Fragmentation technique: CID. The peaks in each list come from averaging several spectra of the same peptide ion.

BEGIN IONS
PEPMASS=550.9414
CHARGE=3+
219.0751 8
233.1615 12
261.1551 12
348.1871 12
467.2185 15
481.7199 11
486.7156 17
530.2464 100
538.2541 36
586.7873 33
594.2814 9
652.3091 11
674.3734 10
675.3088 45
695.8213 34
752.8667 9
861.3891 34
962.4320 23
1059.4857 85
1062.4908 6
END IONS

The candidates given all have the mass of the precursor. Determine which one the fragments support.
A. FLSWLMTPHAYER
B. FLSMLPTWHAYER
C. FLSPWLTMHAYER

B, peptide FLSMLPTWHAYER.

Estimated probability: 99%
Fragment assignments:
y(8) 2+ 530.2464
y(8) 1059.4857
y(5) 675.3088
y(4) 538.2541
y(6) 861.3891
y(11) 2+ 695.8213
y(9) 2+ 586.7873
y(7) 962.4320
y(3) 467.2185
b(2) 261.1551
a(2) 233.1615
b(3) 348.1871
y(10) 2+ 652.3091
y(7) 2+ 481.7199
int. SM 219.0751